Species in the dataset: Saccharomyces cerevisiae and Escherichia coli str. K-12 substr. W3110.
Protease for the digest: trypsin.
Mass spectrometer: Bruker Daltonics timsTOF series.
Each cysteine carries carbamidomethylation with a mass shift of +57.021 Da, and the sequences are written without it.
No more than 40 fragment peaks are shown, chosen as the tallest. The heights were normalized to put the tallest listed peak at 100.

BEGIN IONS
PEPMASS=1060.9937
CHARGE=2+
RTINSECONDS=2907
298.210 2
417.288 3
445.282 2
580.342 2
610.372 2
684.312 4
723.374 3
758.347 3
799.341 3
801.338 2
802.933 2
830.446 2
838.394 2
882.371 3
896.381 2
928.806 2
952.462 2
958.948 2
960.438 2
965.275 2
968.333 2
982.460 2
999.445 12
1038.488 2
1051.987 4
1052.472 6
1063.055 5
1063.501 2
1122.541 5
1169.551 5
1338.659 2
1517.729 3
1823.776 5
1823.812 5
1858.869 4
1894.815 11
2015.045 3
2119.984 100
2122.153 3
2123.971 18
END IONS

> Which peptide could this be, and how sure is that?
LIAFYDDNGISIDGHVEGW [very strong, 99%]

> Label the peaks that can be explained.
298.210 [b3+] | 445.282 [b4+] | 684.312 [y6+] | 723.374 [b6+] | 799.341 [y7+] | 838.394 [b7+] | 958.948 [b18++] | 999.445 [y9+] | 1051.987 [prec-H2O++] | 1052.472 [prec-NH3++] | 1122.541 [b10+] | 1169.551 [y11+] | 1823.776 [y16+] | 1894.815 [y17+]